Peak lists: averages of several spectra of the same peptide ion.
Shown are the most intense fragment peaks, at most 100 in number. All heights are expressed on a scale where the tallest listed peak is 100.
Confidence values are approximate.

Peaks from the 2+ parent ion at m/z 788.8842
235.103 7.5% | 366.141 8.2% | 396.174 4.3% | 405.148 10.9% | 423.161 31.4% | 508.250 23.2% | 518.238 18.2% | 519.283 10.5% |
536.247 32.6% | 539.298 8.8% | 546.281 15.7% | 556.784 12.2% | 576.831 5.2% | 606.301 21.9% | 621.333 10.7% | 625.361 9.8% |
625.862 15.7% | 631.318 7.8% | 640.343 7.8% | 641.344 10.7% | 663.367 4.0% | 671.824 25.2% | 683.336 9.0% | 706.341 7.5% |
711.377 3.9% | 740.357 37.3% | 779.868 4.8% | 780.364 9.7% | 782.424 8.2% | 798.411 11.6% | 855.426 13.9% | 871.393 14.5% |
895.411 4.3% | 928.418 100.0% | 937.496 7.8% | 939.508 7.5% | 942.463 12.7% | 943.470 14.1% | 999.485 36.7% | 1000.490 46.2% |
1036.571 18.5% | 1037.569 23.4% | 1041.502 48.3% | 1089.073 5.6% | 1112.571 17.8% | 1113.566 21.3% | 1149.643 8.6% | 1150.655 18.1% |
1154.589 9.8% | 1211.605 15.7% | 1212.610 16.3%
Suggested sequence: SFMGLIGMGHGNVEK - almost certain, 99%
Mods: none
Chemical formula: C68H109N19O20S2
Monoisotopic mass: 1575.7538 Da
Backbone bonds with an ion: 9 of 14
Assigned peaks: y9 (928.418), y10 (1041.502), y7 (740.357), b5 (536.247), b4 (423.161), y13 2+ (671.824), a5 (508.250), y12 2+ (606.301), b5-H2O (518.238), y12 13C (1212.610), y12 (1211.605), y5 (546.281), y8 (871.393), b4-H2O (405.148), y11 (1154.589), p-NH3 2+ (780.364), y6 (683.336), b3 (366.141), b6-H2O (631.318), b7 (706.341), b2 (235.103), p-H2O 2+ (779.868)

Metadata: The sample material stems from Zea mays. Ions fragmented via CID.